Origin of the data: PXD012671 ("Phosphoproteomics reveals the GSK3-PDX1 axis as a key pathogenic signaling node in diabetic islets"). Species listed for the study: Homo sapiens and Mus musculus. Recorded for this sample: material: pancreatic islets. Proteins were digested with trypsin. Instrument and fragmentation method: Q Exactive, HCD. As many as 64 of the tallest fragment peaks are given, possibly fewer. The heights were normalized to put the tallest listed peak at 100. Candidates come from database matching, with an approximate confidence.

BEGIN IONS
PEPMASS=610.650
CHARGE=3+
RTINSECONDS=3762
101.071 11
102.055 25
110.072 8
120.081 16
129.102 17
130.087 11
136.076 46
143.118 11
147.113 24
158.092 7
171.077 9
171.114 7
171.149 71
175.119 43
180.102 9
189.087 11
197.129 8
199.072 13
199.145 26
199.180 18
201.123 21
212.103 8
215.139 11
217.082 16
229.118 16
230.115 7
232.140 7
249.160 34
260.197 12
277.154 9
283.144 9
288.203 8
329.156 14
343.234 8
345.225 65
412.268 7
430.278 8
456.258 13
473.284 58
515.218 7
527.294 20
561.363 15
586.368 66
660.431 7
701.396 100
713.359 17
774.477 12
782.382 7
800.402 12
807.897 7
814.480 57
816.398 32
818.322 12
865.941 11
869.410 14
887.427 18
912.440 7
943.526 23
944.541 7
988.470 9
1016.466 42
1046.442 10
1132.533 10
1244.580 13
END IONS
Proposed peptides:
1) VVGRN[Deamidated]GESSELDLQGIR | very strong
Modified residues: deamidation on N5; Calculated mass: 1828.9279 Da; Explained intensity: 70%; Backbone bonds with an ion: 13 of 16; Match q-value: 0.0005
Annotation:
101.07,Imm-Q
102.06,Imm-E
143.12,GI-CO internal
158.09,y1-NH3
171.11,GI internal
171.15,a2
175.12,y1
189.09,ES-CO internal
199.07,ES-H2O internal
199.15,b2
201.12,LD-CO internal
217.08,ES internal
229.12,LD internal
288.20,y2
329.16,GRN[Deamidated] internal
345.23,y3
412.27,b4
456.26,y4-NH3
473.28,y4
527.29,b5
586.37,y5
701.40,y6
713.36,b7
782.38,b8-H2O
807.90,y15-NH3^2+
814.48,y7
816.40,y15^2+
865.94,y16^2+
869.41,b9-H2O
887.43,b9
943.53,y8
988.47,a10
1016.47,b10
1244.58,b12